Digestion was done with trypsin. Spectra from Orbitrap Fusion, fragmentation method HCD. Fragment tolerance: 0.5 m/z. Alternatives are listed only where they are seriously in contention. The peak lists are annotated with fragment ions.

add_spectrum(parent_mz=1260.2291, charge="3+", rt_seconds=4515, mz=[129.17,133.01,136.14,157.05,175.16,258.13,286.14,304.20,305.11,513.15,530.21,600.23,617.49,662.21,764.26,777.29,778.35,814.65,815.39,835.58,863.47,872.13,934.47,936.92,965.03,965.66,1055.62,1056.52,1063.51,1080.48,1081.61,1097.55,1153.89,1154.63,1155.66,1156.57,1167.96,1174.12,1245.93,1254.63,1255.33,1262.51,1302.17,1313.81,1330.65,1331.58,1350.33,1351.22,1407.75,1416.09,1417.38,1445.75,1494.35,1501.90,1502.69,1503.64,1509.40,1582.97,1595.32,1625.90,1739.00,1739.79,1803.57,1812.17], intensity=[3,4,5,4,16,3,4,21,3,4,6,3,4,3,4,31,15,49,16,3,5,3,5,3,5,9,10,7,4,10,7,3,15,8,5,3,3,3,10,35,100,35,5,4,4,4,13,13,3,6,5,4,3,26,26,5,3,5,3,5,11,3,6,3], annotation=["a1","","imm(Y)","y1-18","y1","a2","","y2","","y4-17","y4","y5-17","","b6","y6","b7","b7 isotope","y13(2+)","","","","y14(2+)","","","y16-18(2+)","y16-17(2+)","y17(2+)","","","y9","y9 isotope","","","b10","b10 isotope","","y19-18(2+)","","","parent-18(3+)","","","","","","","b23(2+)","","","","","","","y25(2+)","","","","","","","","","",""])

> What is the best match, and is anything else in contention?
REAYAADITYGTNNEYGFDYLRDNMAFSPEER 99%

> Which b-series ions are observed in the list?
b6, b7, b10 and b23.

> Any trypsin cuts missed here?
2 missed, following R1 and R22.